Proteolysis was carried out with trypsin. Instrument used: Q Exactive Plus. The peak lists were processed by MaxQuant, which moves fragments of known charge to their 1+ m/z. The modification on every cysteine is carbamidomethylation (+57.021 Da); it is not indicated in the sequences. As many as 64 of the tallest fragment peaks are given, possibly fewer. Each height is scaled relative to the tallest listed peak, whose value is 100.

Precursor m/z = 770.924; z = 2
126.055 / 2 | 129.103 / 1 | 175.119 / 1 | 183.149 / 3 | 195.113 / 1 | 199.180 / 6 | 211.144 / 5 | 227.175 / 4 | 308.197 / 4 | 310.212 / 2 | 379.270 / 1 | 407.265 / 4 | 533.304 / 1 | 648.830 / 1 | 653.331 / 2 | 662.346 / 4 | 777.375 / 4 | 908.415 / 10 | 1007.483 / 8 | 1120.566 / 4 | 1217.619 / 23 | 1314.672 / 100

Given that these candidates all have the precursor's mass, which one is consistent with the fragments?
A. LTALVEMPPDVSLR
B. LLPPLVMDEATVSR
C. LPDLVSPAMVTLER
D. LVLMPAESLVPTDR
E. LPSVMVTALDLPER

Answer B: LLPPLVMDEATVSR. b and y ions with a match: 1 for A, 10 for B, 2 for C, 1 for D and 2 for E.

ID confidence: 99%
Annotated peaks: {"y1": 175.119, "y5": 533.304, "y6": 662.346, "y7": 777.375, "y8": 908.415, "y9": 1007.483, "y10": 1120.566, "y11": 1217.619, "y12": 1314.672, "b2": 227.175, "y12-H2O^2+": 648.830, "a2": 199.180, "internal-LP-CO": 183.149, "internal-PP": 195.113, "internal-LP": 211.144, "internal-LPP": 308.197, "internal-PLV": 310.212, "internal-PPLV": 407.265, "internal-PPLVMD": 653.331}